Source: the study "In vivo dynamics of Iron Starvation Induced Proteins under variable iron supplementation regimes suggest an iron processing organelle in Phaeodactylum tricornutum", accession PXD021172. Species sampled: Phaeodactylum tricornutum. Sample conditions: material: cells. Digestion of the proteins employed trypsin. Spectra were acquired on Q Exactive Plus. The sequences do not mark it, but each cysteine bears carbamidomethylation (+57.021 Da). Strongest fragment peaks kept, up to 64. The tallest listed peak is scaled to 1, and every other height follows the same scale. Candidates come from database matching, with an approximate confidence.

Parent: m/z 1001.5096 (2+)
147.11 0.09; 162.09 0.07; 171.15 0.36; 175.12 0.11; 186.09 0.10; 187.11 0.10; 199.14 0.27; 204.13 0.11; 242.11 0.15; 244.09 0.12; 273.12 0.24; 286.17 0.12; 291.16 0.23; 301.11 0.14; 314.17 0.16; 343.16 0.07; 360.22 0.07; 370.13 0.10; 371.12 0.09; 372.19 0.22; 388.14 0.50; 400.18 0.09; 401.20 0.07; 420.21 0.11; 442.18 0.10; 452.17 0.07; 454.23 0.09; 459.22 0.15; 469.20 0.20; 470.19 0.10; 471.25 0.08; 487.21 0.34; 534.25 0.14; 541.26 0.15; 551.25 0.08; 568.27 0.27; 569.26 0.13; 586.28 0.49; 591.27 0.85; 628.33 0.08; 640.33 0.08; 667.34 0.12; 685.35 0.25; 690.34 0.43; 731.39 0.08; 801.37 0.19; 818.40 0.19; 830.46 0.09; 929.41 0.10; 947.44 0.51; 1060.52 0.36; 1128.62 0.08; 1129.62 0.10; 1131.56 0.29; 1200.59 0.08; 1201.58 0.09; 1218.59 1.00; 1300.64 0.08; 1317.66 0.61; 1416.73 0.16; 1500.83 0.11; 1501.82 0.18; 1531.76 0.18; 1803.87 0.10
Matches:
#1 VVSGQDVVSAIEQVGNESGK - confident, 99%
Formula: C83H140N24O33 | Intensity explained: 78% | Source protein: Peptidyl-prolyl cis-trans isomerase (PHATRDRAFT_18274, B7FSV6) | Taxon: Phaeodactylum tricornutum | Measured neutral mass: 2001.005 Da
Assigned peaks:
147.11 0.09 y1; 162.09 0.07 none; 171.15 0.36 a2; 175.12 0.11 none; 186.09 0.10 internal GQ; 187.11 0.10 y2-NH3; 199.14 0.27 b2; 204.13 0.11 y2; 242.11 0.15 none; 244.09 0.12 internal QD; 273.12 0.24 internal SGQ; 286.17 0.12 b3; 291.16 0.23 y3; 301.11 0.14 internal GQD; 314.17 0.16 internal DVV; 343.16 0.07 internal QDV; 360.22 0.07 none; 370.13 0.10 none; 371.12 0.09 none; 372.19 0.22 internal VSGQ; 388.14 0.50 internal SGQD; 400.18 0.09 internal GQDV; 401.20 0.07 internal DVVS; 420.21 0.11 y4; 442.18 0.10 none; 452.17 0.07 none; 454.23 0.09 b5-NH3; 459.22 0.15 none; 469.20 0.20 none; 470.19 0.10 none; 471.25 0.08 b5; 487.21 0.34 none; 534.25 0.14 y5; 541.26 0.15 none; 551.25 0.08 none; 568.27 0.27 b6-H2O; 569.26 0.13 b6-NH3; 586.28 0.49 b6; 591.27 0.85 y6; 628.33 0.08 none; 640.33 0.08 none; 667.34 0.12 b7-H2O; 685.35 0.25 b7; 690.34 0.43 y7; 731.39 0.08 none; 801.37 0.19 y8-NH3; 818.40 0.19 y8; 830.46 0.09 none; 929.41 0.10 none; 947.44 0.51 y9; 1060.52 0.36 y10; 1128.62 0.08 none; 1129.62 0.10 none; 1131.56 0.29 y11; 1200.59 0.08 y12-H2O; 1201.58 0.09 none; 1218.59 1.00 y12; 1300.64 0.08 y13-NH3; 1317.66 0.61 y13; 1416.73 0.16 y14; 1500.83 0.11 none; 1501.82 0.18 none; 1531.76 0.18 y15; 1803.87 0.10 y18